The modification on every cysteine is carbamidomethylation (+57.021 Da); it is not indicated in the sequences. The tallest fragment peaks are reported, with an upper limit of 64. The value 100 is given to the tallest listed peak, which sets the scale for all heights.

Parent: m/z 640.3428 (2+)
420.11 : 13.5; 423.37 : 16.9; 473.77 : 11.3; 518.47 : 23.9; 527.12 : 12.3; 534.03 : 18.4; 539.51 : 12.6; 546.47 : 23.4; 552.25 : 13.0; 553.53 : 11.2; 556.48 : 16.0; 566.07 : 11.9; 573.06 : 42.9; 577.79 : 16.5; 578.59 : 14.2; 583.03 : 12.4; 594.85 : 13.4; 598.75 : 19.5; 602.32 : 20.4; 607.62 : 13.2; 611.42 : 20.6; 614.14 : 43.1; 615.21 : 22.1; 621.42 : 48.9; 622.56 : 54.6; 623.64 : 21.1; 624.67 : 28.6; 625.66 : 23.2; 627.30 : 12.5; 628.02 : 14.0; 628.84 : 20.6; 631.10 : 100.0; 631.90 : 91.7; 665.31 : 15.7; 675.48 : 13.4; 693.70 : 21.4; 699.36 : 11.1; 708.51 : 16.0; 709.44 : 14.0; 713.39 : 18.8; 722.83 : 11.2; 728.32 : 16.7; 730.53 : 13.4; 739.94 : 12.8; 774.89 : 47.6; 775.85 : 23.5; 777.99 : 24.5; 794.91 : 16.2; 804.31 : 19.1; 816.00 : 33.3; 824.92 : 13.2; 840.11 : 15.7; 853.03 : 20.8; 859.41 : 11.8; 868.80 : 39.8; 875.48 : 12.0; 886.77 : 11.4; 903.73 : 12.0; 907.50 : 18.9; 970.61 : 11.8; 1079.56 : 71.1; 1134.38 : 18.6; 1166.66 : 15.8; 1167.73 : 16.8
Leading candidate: ISGDELIELYK (prob. 99%)
Mods: none
Error: +0.2 ppm
Intensity explained: 19%
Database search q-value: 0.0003
Protein: phosphopyruvate hydratase (KP509_03G018000, A0A8T2V0M1)
Location: 279-289
Protein's organism: Ceratopteris richardii
Residues whose order the peaks leave open: G3-D4, E5-L6, Y10-K11
Assigned peaks: 423.37 is y3; 552.25 is y4; 665.31 is y5; 907.50 is y7; 1079.56 is y9; 1166.66 is y10; 728.32 is b7; 970.61 is b9; 631.10 is parent-H2O^2+

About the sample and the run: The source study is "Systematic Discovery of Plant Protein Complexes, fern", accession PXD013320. Sample organism: Ceratopteris richardii. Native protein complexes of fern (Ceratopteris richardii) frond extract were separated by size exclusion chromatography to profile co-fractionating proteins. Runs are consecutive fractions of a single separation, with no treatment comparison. Sample conditions: run type: fraction series; material: frond extract; extract: native extract, size exclusion chromatography. The peptides result from digestion with trypsin. The instrument in this experiment was Orbitrap Fusion. Low-resolution MS/MS; allow 0.5 m/z on fragment masses.